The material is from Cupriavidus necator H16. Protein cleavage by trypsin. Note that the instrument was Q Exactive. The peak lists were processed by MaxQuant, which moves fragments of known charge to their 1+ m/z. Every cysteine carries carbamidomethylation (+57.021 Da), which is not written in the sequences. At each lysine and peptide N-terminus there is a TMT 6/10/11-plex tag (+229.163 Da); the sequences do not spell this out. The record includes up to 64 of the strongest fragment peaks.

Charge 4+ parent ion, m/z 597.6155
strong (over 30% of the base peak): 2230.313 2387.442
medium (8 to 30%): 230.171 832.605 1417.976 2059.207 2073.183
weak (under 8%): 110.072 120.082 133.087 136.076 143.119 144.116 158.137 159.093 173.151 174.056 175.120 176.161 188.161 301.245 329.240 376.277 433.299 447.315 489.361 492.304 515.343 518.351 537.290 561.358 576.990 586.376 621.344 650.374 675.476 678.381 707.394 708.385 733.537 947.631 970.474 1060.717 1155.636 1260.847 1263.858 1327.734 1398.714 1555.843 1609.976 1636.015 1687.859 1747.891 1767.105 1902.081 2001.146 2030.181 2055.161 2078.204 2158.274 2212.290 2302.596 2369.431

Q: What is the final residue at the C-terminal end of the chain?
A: Lysine [K].

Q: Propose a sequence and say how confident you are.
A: VYESFDKIDVKK [0.99]

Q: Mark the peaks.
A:
| m/z | ion |
|---|---|
| 120.082 | Imm-F |
| 136.076 | Imm-Y |
| 230.171 | whole tag |
| 301.245 | a1 |
| 329.240 | b1 |
| 376.277 | y1 |
| 492.304 | b2 |
| 586.376 | internal DKI |
| 621.344 | b3 |
| 707.394 | internal SFDK |
| 708.385 | b4 |
| 733.537 | y2 |
| 832.605 | y3 |
| 947.631 | y4 |
| 970.474 | b6 |
| 1060.717 | y5 |
| 1327.734 | b7 |
| 1417.976 | y6 |
| 1555.843 | b9 |
| 1767.105 | y9 |
| 2059.207 | y11 |
| 2387.442 | precursor |

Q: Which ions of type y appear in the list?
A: y1, y2, y3, y4, y5, y6, y9 and y11.

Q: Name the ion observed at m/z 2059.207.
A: Assignment for m/z 2059.207: y11, i.e. the last 11 residues (YESFDKIDVKK), charge 1+.